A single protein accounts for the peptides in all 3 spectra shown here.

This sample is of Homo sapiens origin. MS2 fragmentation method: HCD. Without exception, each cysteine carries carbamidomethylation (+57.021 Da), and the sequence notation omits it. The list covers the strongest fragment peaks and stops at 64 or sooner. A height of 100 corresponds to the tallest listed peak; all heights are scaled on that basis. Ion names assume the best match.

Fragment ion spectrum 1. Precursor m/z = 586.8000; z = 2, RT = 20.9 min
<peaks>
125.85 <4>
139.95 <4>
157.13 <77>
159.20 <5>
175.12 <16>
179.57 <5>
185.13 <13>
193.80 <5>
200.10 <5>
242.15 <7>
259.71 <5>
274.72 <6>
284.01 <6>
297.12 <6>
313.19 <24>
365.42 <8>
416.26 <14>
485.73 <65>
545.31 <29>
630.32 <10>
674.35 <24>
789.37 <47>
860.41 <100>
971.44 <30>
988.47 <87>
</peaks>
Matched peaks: 175.12 [y1]; 416.26 [y3]; 545.31 [y4]; 674.35 [y5]; 789.37 [y6]; 860.41 [y7]; 988.47 [y8]; 185.13 [b2]; 313.19 [b3]; 971.44 [y8-NH3]; 485.73 [y8-H2O(2+)]; 157.13 [a2]; 200.10 [int(QA)]; 242.15 [int(IQ)]
Suggested sequence: AIQADEEQLR (99%)

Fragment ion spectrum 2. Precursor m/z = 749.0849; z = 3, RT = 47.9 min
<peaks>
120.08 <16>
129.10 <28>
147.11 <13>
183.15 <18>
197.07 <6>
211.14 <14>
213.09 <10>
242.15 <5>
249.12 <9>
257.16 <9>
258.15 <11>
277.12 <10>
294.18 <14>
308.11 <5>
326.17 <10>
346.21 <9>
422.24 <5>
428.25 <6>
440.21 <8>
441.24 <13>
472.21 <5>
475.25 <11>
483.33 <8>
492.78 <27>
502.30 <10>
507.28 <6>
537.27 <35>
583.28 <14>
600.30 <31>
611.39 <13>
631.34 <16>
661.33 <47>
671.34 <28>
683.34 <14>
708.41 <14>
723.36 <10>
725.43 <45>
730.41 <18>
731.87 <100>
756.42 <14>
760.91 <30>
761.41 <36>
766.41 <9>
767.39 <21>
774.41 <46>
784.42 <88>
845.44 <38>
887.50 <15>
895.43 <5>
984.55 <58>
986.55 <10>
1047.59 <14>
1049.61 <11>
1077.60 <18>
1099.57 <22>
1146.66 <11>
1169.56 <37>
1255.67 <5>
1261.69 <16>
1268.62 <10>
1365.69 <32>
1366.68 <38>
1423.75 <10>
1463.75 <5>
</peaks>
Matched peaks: 147.11 [y1]; 346.21 [y3]; 475.25 [y4]; 661.33 [y5]; 774.41 [y6]; 887.50 [y7]; 984.55 [y8]; 492.78 [y8(2+)]; 1099.57 [y9]; 1255.67 [y11]; 1423.75 [y13]; 760.91 [y14(2+)]; 257.16 [b2]; 483.33 [b4]; 611.39 [b5]; 725.43 [b6]; 1047.59 [b10]; 1146.66 [b11]; 1261.69 [b12]; 631.34 [b12(2+)]; 129.10 [y1-H2O]; 708.41 [b6-NH3]; 326.17 [int(DPI)]; 422.24 [int(PPAGV)]; 440.21 [int(PAGVD)]; 537.27 [int(PPAGVD)]; 761.41 [y14(2+) 13C]
Suggested sequence: KQLLQNPPAGVDPIIWEQAK (99%)

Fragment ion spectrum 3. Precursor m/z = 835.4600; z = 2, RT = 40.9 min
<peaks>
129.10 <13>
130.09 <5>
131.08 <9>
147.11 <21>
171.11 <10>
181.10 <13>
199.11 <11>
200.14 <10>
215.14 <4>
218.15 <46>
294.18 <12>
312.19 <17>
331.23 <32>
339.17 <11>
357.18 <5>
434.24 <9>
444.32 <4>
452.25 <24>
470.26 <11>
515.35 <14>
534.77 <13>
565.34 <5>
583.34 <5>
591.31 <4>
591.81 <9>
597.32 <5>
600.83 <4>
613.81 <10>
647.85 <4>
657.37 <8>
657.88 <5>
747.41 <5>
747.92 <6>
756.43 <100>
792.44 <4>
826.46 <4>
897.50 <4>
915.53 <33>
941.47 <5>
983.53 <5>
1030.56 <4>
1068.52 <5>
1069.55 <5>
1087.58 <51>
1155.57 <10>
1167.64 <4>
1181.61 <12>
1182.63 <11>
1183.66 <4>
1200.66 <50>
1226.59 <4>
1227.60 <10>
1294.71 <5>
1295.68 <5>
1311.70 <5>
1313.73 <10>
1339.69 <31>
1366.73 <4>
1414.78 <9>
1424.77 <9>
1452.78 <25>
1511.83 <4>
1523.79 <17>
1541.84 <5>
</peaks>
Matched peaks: 147.11 [y1]; 218.15 [y2]; 331.23 [y3]; 444.32 [y4]; 515.35 [y5]; 915.53 [y8]; 1030.56 [y9]; 1087.58 [y10]; 1200.66 [y11]; 600.83 [y11(2+)]; 1313.73 [y12]; 657.37 [y12(2+)]; 1414.78 [y13]; 1511.83 [y14]; 756.43 [y14(2+)]; 357.18 [b4]; 470.26 [b5]; 583.34 [b6]; 1155.57 [b11]; 1226.59 [b12]; 613.81 [b12(2+)]; 1339.69 [b13]; 1452.78 [b14]; 1523.79 [b15]; 129.10 [y1-H2O]; 130.09 [y1-NH3]; 200.14 [y2-H2O]; 897.50 [y8-H2O]; 1069.55 [y10-H2O]; 1182.63 [y11-H2O]; 747.41 [y14-H2O(2+)]; 747.92 [y14-NH3(2+)]; 339.17 [b4-H2O]; 452.25 [b5-H2O]; 565.34 [b6-H2O]; 131.08 [a2]; 1424.77 [a14]; 826.46 [parent-H2O(2+)]; 171.11 [int(LG)]; 181.10 [int(PT-H2O)]; 199.11 [int(PT)]; 215.14 [int(TL)]; 294.18 [int(PTL-H2O)]; 312.19 [int(PTL)]; 597.32 [int(PTLLGD)]
Suggested sequence: SAPTLLGDERDAILAK (99%)

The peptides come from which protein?
Nucleoporin p54 (NUP54, Q7Z3B4).

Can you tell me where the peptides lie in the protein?
SAPTLLGDERDAILAK (125-140), KQLLQNPPAGVDPIIWEQAK (294-313), AIQADEEQLR (402-411).

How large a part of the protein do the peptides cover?
Coverage 9% (46/507 residues).